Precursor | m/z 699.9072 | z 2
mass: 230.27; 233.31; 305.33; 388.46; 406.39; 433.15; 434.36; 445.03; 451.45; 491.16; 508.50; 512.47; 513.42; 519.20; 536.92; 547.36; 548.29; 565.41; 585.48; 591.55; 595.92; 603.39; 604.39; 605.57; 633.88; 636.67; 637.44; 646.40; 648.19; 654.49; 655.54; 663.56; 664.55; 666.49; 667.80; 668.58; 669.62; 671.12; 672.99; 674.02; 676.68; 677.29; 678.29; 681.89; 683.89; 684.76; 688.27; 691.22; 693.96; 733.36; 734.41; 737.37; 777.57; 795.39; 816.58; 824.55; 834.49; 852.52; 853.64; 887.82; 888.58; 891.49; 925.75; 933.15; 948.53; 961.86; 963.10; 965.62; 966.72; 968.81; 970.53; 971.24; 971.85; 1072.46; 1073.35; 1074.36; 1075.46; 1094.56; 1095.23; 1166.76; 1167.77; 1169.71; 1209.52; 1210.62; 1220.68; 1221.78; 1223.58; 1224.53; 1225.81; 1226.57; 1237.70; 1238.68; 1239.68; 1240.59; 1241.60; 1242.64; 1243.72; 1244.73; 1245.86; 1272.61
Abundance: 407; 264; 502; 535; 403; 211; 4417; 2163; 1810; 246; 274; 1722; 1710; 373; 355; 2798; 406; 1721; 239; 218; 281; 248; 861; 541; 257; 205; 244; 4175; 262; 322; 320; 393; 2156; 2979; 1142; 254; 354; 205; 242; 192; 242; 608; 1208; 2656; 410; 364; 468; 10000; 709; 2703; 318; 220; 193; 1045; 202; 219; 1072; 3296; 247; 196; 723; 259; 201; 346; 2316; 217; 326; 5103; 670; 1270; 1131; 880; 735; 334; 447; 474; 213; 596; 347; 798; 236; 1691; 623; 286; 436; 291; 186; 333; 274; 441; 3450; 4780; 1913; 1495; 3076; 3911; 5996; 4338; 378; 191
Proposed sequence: [TMTpro]-ELGETNK[TMTpro] (almost certain)
Mods: a TMTpro tag on the N-terminus and a TMTpro tag on K7 | Chemical formula: C48[13C]14H105N11[15N]4O20 | Cleavages seen: 6 of 6 | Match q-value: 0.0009 | From protein: Zinc finger protein 217 (ZNF217, O75362) | Location: 332-338 | Organism: Homo sapiens | Order not shown by the fragments: none
Annotated peaks:
a1	406.39
b1	434.36
y1	451.45
b2	547.36
y2	565.41
b3	604.39
y3	666.49
parent-H2O^2	691.22
b4	733.36
b4 isotope	734.41
y4-H2O	777.57
y4	795.39
b5-H2O	816.58
b5	834.49
y5	852.52
y5 isotope	853.64
b6	948.53
y6	965.62
y6 isotope	966.72

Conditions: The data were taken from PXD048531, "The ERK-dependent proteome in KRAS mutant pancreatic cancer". Sample origin: Homo sapiens. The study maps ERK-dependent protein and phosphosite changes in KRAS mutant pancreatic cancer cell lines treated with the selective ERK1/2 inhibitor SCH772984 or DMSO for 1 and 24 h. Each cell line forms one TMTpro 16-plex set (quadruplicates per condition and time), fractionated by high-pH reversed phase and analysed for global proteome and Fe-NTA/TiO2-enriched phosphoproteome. Sample conditions: material: cultured cells; health: pancreatic ductal adenocarcinoma (KRAS mutant); extract: total peptides (global proteome); multiplexed conditions: SCH772984 1 uM vs vehicle (DMSO), 1 h and 24 h; fraction: 15. Proteins were proteolysed with trypsin. Acquisition: CID on Orbitrap Fusion Lumos. Fragment tolerance: 0.5 m/z.